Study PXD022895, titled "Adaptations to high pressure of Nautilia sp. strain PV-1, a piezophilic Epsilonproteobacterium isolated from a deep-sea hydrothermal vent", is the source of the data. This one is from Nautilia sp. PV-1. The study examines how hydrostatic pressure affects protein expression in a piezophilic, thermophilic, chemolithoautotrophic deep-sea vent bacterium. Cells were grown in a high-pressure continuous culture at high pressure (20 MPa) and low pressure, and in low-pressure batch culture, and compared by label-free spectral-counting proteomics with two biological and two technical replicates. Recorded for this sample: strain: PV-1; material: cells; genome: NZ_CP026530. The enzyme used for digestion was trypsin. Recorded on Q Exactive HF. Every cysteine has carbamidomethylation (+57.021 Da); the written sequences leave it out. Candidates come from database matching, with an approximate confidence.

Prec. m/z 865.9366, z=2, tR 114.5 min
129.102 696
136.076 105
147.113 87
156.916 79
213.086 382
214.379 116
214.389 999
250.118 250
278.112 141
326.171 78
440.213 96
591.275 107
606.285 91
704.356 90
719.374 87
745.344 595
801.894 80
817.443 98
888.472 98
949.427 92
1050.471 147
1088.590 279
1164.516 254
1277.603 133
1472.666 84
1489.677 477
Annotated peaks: 129.102 -> y1-18, 147.113 -> y1, 326.171 -> LPD internal, 440.213 -> PDLN internal, 606.285 -> y5, 719.374 -> y6, 745.344 -> y13(2+), 801.894 -> y14(2+), 949.427 -> y8, 1050.471 -> y9, 1164.516 -> y10, 1277.603 -> y11, 1472.666 -> y13-17, 1489.677 -> y13
Possible sequences:
1. KLPDLNTDDIEQAMK [high]
Modified residues: none
Error: +1.7 ppm
Intensity explained: 52%
Cleavages seen: 9 of 14
Protein match: Large ribosomal subunit protein uL11 (rplK, B9L7J2)
Location: 112-126
Residues whose order the peaks leave open: P3-D4, E11-M14